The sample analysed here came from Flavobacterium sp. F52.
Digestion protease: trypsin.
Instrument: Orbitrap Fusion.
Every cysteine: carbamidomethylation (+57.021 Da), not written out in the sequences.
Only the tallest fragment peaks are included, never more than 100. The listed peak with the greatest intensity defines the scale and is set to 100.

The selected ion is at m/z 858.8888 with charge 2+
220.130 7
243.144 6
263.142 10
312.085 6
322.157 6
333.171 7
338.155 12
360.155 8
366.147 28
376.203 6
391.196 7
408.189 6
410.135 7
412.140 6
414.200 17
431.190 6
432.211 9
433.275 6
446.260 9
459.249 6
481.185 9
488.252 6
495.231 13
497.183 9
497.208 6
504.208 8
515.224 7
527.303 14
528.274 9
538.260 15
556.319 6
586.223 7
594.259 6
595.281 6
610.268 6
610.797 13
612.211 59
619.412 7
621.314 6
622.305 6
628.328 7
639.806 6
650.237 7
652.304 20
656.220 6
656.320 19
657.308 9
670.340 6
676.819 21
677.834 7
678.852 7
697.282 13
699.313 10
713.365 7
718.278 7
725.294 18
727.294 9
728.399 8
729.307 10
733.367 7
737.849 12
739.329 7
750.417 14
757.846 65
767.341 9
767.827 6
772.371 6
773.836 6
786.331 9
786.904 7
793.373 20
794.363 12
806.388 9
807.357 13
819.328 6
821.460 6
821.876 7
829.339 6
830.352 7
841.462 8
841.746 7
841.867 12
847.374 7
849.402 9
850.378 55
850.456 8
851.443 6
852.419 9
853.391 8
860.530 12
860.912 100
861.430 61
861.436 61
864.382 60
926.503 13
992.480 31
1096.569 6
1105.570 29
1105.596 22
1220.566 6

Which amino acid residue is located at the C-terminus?
Lysine, symbol K.

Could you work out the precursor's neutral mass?
The calculation (m/z − 1.00728) × 2 returns 1715.763 Da.

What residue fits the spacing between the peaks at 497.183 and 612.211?
Gap: 115.028 | Match: aspartate (D) | Residue mass: 115.027

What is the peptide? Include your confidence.
MAYMDIKPDNYNNK, probability 0.99

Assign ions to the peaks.
y4+ = 538.260; y5+ = 652.304; y6+ = 767.341; y7+ = 864.382; y8+ = 992.480; y9+ = 1105.570; y10+ = 1220.566; y10++ = 610.797; y12++ = 757.846; y13++ = 793.373; b3+ = 366.147; b4+ = 497.183; b5+ = 612.211; b6+ = 725.294; b7+ = 853.391; y2-H2O+ = 243.144; y7-NH3+ = 847.374; a3+ = 338.155; p-NH3++ = 850.378; MDI internal = 360.155; YMD internal = 410.135; MDIK internal = 488.252; PDNYNN internal = 718.278

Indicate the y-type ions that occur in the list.
y4, y5, y6, y7, y8, y9, y10, y12 and y13.

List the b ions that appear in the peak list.
b3, b4, b5, b6 and b7.

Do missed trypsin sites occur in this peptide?
Missed sites: 0.

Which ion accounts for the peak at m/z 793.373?
The m/z 793.373 peak is y13++, meaning the last 13 residues (AYMDIKPDNYNNK), charge 2+.